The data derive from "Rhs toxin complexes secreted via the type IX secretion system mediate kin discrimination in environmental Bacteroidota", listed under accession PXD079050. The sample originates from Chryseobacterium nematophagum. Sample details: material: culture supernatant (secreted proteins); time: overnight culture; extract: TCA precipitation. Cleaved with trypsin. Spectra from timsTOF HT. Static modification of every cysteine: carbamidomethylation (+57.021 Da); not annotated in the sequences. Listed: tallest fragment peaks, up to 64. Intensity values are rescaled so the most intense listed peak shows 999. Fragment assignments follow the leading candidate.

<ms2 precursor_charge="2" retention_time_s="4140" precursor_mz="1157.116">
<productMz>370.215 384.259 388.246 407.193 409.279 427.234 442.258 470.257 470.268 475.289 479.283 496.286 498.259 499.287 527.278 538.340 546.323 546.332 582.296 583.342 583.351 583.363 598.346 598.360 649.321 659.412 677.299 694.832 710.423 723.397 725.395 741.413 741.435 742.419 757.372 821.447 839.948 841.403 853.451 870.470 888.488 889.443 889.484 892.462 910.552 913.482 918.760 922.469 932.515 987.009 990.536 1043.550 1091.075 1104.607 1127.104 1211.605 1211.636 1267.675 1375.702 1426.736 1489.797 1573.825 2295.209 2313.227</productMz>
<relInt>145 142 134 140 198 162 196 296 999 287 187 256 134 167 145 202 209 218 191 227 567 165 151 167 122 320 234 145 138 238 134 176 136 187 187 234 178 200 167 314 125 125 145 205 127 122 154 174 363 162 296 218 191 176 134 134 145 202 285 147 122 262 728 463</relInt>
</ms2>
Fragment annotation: 475.29 y5 | 546.32 y6 +A | 659.41 y7 +L | 932.52 y9 +LC | 1104.61 y11 +AT | 1267.68 y12 +Y | 922.47 y18++ | 987.01 y19++ +E | 1043.55 y20++ +L | 470.26 b4 | 583.34 b5 +I | 741.41 b7 +GT | 888.49 b8 +F | 913.48 y18-H2O++ | 1091.08 y21-H2O++ | 723.40 b7-H2O | 870.47 b8-H2O | 2313.23 precursor | 407.19 int GTFT
Candidate peptides: {"NILEIGTFTGYATLCLASGLAK": 0.99}
Modifications: only the fixed ones
Chemical formula: C104H169N25O32S
Monoisotopic mass: 2312.2086 Da
Share of listed intensity explained: 31%
Precursor neutral mass: 2312.217 Da
Order not shown by the fragments: N1-I2, G6-T7, T9-G10, A12-T13, L14-C15, S18-K22